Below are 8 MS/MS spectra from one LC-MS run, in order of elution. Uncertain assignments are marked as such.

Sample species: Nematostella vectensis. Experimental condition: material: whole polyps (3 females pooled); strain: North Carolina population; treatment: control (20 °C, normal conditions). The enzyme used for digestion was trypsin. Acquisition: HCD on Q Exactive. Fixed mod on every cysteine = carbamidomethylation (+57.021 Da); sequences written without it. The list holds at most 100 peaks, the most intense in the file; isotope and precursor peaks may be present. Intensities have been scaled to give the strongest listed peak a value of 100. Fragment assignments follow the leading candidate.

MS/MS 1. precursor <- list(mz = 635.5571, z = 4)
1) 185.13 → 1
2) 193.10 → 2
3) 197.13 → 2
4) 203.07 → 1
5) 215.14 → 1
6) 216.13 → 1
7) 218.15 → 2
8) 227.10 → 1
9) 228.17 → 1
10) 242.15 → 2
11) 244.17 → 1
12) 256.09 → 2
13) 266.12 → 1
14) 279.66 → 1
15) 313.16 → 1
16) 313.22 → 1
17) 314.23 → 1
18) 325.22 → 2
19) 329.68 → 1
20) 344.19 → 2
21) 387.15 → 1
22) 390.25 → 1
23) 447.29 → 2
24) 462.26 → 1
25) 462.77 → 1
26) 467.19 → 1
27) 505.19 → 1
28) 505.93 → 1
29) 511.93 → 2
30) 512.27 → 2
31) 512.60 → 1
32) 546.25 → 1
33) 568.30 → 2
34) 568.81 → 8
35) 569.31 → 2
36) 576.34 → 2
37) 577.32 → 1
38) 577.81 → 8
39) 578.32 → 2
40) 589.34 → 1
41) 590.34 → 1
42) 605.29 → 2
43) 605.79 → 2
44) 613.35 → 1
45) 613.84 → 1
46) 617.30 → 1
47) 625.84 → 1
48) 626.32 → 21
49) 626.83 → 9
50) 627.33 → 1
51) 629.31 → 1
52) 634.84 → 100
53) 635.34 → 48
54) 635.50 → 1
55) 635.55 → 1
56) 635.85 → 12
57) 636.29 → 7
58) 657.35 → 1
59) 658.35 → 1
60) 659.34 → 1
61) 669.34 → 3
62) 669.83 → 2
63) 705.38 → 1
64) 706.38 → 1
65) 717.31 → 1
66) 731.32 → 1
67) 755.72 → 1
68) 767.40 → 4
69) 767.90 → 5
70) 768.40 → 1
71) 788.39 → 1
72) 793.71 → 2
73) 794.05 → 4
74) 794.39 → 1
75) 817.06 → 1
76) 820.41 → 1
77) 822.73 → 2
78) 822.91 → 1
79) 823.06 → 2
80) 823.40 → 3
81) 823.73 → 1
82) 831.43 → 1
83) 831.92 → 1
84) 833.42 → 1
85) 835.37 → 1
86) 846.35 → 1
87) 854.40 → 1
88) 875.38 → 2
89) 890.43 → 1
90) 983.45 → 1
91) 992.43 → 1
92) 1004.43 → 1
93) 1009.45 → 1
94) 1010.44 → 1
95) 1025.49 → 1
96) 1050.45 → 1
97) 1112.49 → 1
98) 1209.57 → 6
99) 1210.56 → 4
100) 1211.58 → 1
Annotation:
mz,ion
1209.57,y10
767.90,y13++ M+1
767.40,y13++
1210.56,y10 M+1
794.05,y20+++ M+1
669.34,y11++
325.22,int(PVK)
511.93,y13+++
447.29,y4
823.06,y21+++ M+1
605.29,y10++
344.19,y6-H2O++
576.34,y5
875.38,b8
669.83,y11++ M+1
793.71,y20+++
605.79,y10++ M+1
218.15,y2
256.09,b3-H2O
512.27,y13+++ M+1
822.73,y21+++
768.40,y13++ M+2
831.92,y14++
705.38,y6
820.41,y7
1004.43,b9
617.30,b6
794.39,y20+++ M+2
512.60,y13+++ M+2
706.38,y6 M+1
505.19,int(PEYD)
279.66,y5-H2O++
822.91,y14-H2O++
731.32,b19+++
387.15,int(QEE)
Peptide call: ASDSKQEEEPVKPEYDEETKAK as its M+2 isotope
Chance of being right: 99%
Chemical formula: C107H169N27O44 | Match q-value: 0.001

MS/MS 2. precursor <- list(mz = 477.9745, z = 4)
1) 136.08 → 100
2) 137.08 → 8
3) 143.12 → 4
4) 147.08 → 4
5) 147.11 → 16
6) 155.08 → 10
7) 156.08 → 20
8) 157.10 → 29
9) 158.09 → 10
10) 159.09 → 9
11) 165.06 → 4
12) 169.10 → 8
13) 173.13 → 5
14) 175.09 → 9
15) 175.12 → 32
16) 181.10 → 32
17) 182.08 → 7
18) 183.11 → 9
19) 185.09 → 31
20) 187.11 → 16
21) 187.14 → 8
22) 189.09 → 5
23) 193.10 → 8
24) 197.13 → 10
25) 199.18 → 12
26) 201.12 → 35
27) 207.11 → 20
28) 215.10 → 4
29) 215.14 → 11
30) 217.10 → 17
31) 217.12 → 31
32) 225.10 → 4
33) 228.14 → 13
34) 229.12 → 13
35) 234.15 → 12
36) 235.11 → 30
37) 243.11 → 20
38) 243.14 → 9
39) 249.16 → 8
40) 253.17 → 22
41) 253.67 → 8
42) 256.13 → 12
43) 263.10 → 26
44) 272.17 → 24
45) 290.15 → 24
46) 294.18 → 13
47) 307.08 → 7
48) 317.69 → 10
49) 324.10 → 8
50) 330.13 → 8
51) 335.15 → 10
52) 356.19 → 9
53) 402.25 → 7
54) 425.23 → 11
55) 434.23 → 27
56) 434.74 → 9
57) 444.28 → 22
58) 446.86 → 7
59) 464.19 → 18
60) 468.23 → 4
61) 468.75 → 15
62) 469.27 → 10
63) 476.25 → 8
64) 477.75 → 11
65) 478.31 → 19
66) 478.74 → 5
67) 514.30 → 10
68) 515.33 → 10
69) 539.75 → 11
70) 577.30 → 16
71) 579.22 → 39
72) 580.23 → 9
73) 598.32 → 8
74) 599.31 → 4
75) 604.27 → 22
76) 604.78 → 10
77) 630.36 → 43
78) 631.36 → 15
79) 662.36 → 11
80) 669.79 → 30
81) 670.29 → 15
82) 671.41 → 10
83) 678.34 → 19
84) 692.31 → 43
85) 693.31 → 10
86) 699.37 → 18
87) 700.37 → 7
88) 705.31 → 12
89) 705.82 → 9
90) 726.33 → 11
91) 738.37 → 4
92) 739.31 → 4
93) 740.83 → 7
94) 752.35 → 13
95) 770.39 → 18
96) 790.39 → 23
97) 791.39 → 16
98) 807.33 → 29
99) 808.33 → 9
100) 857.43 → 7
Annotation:
mz,ion
175.12,y1
669.79,y10++
290.15,y2
604.27,y9++
670.29,y10++ M+1
752.35,b13++
705.31,y11++
539.75,y8++
158.09,y1-NH3
604.78,y9++ M+1
705.82,y11++ M+1
740.83,y12++
446.86,y10+++
Peptide call: EALNAAMEEEMKRDDR as its M+1 isotope
Chance of being right: 90%
Chemical formula: C75H126N24O30S2 | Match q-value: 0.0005

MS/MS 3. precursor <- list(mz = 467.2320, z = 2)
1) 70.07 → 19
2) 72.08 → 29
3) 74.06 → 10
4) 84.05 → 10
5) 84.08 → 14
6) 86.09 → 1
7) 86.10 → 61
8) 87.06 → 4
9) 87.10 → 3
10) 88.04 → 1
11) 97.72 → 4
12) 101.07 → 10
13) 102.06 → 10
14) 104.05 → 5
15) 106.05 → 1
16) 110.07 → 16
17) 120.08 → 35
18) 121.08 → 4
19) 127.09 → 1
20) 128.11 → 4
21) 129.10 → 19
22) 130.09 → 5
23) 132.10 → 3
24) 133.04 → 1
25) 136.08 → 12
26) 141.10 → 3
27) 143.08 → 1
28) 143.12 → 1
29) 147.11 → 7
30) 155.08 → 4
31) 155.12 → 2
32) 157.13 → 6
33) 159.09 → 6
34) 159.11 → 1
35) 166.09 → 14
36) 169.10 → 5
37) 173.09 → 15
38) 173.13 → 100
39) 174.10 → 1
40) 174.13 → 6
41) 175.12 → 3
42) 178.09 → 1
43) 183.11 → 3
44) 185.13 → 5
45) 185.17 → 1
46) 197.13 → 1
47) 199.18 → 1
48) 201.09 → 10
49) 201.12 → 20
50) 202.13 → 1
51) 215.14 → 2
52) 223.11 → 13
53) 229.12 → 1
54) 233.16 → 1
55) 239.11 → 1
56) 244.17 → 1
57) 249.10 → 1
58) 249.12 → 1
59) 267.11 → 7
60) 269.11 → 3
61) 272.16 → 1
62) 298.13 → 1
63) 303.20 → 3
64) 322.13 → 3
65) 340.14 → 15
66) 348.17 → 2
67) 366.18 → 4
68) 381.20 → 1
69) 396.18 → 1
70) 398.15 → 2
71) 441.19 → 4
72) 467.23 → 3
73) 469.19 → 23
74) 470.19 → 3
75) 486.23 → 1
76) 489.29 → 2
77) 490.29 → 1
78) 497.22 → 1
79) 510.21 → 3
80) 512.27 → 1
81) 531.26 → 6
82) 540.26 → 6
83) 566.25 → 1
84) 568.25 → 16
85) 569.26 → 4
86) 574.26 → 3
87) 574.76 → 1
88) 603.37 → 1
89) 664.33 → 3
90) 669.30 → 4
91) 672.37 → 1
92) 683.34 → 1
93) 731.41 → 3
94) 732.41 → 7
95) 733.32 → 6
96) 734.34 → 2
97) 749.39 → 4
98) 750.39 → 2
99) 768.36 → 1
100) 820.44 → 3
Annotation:
mz,ion
173.13,a2
120.08,Imm-F
72.08,Imm-V
469.19,int(AMHE)
201.12,b2
110.07,Imm-H
340.14,int(AMH)
166.09,y1
74.06,a1
102.06,Imm-E
84.05,Imm-E-H2O
174.13,a2 M+1
531.26,y4
733.32,y6
540.26,b5
104.05,Imm-M
121.08,Imm-F M+1
669.30,b6
366.18,int(HEV)
470.19,int(AMHE) M+1
467.23,precursor++
183.11,b2-H2O
348.17,int(HEV-H2O)
398.15,int(MHE)
202.13,b2 M+1
272.16,b3
768.36,b7
512.27,a5
244.17,a3
Peptide call: TVAMHEVF
Chance of being right: 50%

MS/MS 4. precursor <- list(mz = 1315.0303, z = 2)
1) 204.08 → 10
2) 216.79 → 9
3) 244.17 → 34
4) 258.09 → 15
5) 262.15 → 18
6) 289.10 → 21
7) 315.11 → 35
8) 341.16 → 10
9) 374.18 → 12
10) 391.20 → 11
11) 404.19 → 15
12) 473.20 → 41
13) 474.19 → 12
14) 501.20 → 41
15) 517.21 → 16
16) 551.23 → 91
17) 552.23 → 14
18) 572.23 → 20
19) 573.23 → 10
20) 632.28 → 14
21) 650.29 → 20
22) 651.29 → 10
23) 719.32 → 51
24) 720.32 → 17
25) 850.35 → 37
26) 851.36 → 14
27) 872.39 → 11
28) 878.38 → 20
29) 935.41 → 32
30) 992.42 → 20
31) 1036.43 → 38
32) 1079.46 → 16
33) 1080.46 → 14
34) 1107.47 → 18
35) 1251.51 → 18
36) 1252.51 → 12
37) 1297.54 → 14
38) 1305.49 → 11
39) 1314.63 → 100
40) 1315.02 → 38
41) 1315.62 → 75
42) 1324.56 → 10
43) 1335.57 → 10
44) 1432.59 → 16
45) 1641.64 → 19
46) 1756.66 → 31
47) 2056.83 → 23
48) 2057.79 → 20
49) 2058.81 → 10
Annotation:
mz,ion
719.32,y6
473.20,a4
501.20,b4
1036.43,y8
850.35,y7
315.11,b3
244.17,y2
572.23,b5
1107.47,y9
720.32,y6 M+1
1432.59,y12-NH3
404.19,y3
258.09,b2
632.28,y5
851.36,y7 M+1
1305.49,precursor-H2O++
1335.57,y11
341.16,int(PGW)
Peptide call: CPGWASSGECSNNNAWMSNNCPK as its M+1 isotope
Chance of being right: 70%
Runners-up: CPGWASSGECSN[Deamidated]NNAWMSNNCPK [15%]
Deamidation and a 13C precursor both add about 1 Da.

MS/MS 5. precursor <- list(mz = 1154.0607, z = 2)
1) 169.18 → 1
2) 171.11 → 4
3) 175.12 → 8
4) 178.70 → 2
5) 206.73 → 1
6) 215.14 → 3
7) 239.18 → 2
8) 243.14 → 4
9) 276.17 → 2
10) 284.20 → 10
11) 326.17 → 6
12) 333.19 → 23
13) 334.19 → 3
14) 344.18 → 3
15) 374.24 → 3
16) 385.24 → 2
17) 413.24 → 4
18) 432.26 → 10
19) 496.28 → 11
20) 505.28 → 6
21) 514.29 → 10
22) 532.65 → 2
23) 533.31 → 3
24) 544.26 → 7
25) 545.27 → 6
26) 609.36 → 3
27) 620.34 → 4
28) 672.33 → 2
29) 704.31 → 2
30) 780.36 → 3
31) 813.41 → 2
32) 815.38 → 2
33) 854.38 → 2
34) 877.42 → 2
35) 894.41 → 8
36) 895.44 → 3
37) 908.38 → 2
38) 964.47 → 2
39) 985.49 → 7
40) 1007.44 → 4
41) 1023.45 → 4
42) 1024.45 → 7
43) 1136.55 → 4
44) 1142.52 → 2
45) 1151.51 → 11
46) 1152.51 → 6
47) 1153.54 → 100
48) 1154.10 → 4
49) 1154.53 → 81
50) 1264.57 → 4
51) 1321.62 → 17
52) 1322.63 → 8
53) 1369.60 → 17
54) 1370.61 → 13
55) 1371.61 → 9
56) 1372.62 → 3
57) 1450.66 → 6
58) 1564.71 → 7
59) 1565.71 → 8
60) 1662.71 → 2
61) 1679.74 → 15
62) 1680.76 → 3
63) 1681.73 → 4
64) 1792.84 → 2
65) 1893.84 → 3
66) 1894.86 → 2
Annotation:
mz,ion
333.19,y3
1321.62,y12
1679.74,y15
496.28,b5-H2O
1151.51,y10
514.29,b5
432.26,y4
284.20,b3
1565.71,y14 M+1
175.12,y1
894.41,y8
1322.63,y12 M+1
1024.45,y9 M+1
985.49,b9
1564.71,y14
1450.66,y13
1152.51,y10 M+1
326.17,int(IET-H2O)
413.24,b4
1023.45,y9
243.14,int(IE)
620.34,y6
171.11,b2
1680.76,y15 M+1
215.14,int(TI)
609.36,b6-H2O
780.36,y7
334.19,y3 M+1
1893.84,y17
533.31,y5
344.18,int(IET)
1894.86,y17 M+1
1792.84,y16
276.17,y2
1662.71,y15-NH3
385.24,a4
Peptide call: AVIETIDNEGLQENCSTVGTR as its M+1 isotope
Chance of being right: 99%
Chemical formula: C93H156N28O38S | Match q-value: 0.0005

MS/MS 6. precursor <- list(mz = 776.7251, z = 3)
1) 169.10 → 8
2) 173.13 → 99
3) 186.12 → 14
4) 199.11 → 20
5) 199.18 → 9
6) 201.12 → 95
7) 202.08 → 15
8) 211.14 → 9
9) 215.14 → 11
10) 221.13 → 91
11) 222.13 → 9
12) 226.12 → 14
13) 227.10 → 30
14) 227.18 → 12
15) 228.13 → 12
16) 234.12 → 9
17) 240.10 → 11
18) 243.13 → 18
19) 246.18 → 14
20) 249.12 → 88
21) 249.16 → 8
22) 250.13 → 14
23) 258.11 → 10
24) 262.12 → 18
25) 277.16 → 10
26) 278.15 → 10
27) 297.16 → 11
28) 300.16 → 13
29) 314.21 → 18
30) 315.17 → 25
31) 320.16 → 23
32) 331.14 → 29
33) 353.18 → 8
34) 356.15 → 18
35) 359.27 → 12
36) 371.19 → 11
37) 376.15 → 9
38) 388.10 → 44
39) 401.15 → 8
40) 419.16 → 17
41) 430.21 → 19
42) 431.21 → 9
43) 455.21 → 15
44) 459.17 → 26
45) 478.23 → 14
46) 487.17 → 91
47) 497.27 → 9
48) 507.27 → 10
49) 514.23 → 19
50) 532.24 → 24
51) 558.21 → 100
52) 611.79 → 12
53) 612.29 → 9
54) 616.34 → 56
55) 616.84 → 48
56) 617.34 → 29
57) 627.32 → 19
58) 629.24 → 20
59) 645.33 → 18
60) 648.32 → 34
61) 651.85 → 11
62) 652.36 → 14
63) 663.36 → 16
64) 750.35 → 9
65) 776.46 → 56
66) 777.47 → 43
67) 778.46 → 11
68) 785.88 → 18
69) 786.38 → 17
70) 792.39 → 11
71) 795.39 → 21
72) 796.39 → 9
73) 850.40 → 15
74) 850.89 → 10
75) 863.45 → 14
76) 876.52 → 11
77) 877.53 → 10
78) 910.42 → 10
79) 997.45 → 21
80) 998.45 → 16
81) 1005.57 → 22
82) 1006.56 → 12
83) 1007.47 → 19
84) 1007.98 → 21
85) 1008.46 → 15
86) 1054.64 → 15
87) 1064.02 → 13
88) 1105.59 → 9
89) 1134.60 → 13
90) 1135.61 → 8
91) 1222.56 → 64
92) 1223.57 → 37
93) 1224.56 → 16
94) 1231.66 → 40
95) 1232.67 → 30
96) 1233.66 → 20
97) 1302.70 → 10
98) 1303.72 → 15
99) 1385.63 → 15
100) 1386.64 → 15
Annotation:
mz,ion
173.13,a2
201.12,b2
1222.56,y10
1223.57,y10 M+1
648.32,y5
315.17,int(ISN)
795.39,y6
997.45,y8
1007.47,y17++
314.21,b3
785.88,y13++
786.38,y13++ M+1
998.45,y8 M+1
1386.64,y11 M+1
1385.63,y11
850.40,y14++
478.23,int(EGKY)
300.16,int(LEG)
1064.02,y18++
611.79,y10++
297.16,int(ISN-H2O)
278.15,y2
910.42,y7
497.27,b5-H2O
796.39,y6 M+1
612.29,y10++ M+1
1105.59,b10
Peptide call: SLISNLEGKYPQSDFPCLMK as its M+1 isotope
Chance of being right: 99%
Chemical formula: C103H163N25O32S2 | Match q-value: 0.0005

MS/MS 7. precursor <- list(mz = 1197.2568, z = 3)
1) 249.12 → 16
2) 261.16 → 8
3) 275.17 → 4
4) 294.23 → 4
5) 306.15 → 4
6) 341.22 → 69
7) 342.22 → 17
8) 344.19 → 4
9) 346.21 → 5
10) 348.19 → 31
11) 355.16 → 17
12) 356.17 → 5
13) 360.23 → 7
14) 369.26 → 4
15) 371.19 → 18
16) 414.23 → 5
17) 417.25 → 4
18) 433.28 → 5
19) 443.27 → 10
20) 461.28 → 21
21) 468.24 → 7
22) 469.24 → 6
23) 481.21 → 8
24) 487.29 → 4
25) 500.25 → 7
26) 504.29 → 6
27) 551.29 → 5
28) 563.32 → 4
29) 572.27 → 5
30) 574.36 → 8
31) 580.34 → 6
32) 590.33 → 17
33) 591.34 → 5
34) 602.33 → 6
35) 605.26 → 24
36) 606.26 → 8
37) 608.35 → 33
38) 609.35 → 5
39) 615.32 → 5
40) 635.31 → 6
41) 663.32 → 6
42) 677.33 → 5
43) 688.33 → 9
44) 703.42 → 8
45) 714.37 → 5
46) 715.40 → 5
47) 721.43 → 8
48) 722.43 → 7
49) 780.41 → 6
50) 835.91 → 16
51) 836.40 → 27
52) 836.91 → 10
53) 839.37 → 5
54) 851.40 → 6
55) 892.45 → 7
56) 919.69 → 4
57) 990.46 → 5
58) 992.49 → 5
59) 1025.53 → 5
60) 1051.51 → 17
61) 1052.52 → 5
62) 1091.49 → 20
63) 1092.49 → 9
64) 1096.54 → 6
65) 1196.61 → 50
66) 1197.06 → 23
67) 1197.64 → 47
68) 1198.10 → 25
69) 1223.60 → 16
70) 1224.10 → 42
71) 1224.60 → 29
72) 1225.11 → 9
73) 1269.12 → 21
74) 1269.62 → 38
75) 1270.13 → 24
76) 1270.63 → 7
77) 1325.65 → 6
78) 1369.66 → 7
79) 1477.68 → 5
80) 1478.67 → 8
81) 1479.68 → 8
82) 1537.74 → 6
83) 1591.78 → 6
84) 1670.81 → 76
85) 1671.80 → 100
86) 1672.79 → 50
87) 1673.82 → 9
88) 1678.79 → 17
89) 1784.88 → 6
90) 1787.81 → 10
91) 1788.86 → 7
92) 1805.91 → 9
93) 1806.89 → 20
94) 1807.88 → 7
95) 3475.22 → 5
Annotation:
mz,ion
341.22,y3
1269.62,y22++
1270.13,y22++ M+1
1806.89,y16
371.19,b4
1051.51,b10
342.22,y3 M+1
355.16,int(PQE)
688.33,b7
481.21,int(PGYY)
1807.88,y16 M+1
1788.86,y16-H2O
468.24,b5
1270.63,y22++ M+2
1369.66,y24++
504.29,y4
1591.78,y14-NH3
851.40,b8
1537.74,y13
356.17,int(PQE) M+1
Peptide call: VGVDPGYYSIPQEITYPTADN[Deamidated]LVSHGYFYPPK as its M+1 isotope
Chance of being right: 90%
Chemical formula: C169H238N36O51

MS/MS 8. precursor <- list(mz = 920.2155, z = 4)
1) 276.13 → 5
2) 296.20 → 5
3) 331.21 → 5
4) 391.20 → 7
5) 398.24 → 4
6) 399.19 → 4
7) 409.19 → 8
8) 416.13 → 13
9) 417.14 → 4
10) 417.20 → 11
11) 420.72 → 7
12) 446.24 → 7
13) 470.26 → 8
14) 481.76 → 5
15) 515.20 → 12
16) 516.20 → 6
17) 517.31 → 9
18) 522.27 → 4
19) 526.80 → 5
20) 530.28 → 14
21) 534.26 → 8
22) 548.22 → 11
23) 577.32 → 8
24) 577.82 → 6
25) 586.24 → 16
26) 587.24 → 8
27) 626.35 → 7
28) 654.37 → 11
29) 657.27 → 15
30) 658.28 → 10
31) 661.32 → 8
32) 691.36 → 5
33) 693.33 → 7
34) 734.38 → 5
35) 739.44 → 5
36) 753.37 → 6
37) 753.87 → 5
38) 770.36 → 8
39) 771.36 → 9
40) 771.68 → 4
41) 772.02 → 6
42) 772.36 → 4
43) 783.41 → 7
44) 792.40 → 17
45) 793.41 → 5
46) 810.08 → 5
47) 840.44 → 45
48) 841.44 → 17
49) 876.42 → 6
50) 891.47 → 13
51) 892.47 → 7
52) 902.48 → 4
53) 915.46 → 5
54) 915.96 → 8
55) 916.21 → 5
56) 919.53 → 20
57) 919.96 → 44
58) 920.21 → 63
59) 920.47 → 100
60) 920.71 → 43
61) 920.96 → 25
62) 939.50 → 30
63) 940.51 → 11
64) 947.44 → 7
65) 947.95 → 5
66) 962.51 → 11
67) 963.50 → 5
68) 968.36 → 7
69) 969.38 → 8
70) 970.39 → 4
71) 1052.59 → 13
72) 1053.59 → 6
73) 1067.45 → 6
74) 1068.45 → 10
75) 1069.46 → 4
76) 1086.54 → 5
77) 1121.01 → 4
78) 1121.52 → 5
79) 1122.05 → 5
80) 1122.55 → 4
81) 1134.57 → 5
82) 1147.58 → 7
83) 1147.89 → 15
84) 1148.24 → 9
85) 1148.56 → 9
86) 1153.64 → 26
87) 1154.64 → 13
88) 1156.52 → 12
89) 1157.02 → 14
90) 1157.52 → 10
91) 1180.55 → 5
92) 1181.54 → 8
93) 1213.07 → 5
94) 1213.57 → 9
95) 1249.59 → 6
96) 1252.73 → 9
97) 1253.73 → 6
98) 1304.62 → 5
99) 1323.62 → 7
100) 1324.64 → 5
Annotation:
mz,ion
920.47,precursor++++ M+2
920.21,precursor++++ M+1
840.44,y8
919.96,precursor++++
920.71,precursor++++ M+3
939.50,y9
1153.64,y11
841.44,y8 M+1
792.40,b8
1157.02,b23++ M+1
891.47,b9
1052.59,y10
1154.64,y11 M+1
1156.52,b23++
654.37,y6
940.51,y9 M+1
962.51,b10
1157.52,b23++ M+2
1213.57,b24++ M+1
771.36,b23+++
517.31,y5
577.32,y11++
470.26,y9++
409.19,b4
892.47,b9 M+1
693.33,b7
446.24,b9++
420.72,y8++
783.41,y7
947.44,b19++
753.37,b16++
577.82,y11++ M+1
1053.59,y10 M+1
1249.59,b13
1121.52,b22++ M+1
947.95,b19++ M+1
1122.05,y21++
915.46,precursor-H2O++++
1086.54,y20++
1134.57,b12
481.76,b10++
793.41,b8 M+1
331.21,y3
1213.07,b24++
753.87,b16++ M+1
810.08,y23+++
526.80,y10++
1121.01,b22++
1122.55,y21++ M+1
522.27,b5
Peptide call: HVGDLGNVVAGDDGKACIDMTDALVTLVGEHSVVGR as its M+1 isotope
Chance of being right: 99%
Chemical formula: C154H254N46O54S2 | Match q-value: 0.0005